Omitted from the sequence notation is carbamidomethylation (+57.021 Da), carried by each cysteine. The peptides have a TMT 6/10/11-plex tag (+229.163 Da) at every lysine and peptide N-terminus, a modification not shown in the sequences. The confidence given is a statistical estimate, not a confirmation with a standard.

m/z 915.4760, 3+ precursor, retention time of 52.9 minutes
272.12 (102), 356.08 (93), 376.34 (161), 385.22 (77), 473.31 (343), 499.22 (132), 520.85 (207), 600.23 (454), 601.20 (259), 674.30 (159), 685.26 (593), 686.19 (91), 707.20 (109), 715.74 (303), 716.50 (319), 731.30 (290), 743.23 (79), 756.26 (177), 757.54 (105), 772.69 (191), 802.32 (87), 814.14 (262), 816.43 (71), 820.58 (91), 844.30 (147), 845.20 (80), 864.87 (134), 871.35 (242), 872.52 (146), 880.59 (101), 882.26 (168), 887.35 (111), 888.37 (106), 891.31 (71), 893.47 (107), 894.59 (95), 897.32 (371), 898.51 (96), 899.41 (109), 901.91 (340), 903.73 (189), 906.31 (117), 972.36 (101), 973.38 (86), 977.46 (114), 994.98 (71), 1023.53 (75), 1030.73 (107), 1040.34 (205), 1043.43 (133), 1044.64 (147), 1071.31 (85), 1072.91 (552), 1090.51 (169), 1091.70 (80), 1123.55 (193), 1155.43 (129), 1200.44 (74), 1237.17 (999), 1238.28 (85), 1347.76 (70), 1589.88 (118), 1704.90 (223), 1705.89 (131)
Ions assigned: {"376.34": "y1", "473.31": "y2", "685.26": "y4", "1040.34": "y7", "520.85": "y7^2", "1155.43": "y8", "743.23": "b4", "977.46": "b6", "1090.51": "b7", "1347.76": "b9", "674.30": "b9^2", "731.30": "b10^2", "1589.88": "b11", "1704.90": "b12", "901.91": "b13^2", "1030.73": "b15^2", "1023.53": "y7-17", "814.14": "y5 or b5", "686.19": "y4 iso1", "1091.70": "b7 iso1", "1705.89": "b12 iso1"}
Best candidate: VWDIAYLQEIEDPEEPDPK, confident
Precursor error: +2.3 ppm | Bonds covered: 11 of 18 | Protein's organism: Homo sapiens | Stretches of unproven order: V1-I4, A5-Y6, Q8-E9, P16-D17

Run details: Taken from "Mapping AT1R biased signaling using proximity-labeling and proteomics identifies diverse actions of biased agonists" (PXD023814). The sample was obtained from Homo sapiens. Sample conditions: material: cells (streptavidin-enriched proximity-labeled proteins); genotype: doxycycline-inducible AT1R-APEX overexpression; extract: biotin-streptavidin enrichment; method: TMT multiplexed labeling, Orbitrap. Enzymatic digestion was performed using trypsin. Fragmentation = CID. Low-resolution MS/MS; allow 0.5 m/z on fragment masses.